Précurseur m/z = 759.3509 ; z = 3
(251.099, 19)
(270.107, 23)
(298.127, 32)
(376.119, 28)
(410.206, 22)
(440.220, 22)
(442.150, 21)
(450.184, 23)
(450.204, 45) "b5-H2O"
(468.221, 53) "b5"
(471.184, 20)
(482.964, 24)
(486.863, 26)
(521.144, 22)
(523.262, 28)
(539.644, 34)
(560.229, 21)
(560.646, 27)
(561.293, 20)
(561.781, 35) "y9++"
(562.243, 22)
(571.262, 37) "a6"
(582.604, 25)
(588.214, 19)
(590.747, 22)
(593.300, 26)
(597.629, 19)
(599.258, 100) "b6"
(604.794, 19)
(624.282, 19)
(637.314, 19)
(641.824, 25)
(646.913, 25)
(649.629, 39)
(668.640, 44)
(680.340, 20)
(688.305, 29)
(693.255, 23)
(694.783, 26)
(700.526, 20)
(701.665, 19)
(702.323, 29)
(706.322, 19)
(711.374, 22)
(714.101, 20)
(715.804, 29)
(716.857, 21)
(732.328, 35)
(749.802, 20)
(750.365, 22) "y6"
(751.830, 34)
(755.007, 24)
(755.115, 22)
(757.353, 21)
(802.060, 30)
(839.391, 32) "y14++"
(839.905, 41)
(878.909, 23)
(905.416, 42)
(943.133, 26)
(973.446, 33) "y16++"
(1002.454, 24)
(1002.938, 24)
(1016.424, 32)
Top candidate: SSVGHMPSNQEESRDFQNVK, 85%
Monoisotopic mass: 2275.0288 Da
Precursor mass error: +0.9 ppm
Bond coverage: 5 of 19
From protein: Embryonic protein DC-8-like (LOC101509550, A0A1S2YPX2)
Observed mass: 2275.031 Da

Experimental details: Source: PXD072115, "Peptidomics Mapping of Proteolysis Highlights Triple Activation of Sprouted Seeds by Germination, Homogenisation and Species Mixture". Analysis was carried out on timsTOF Pro.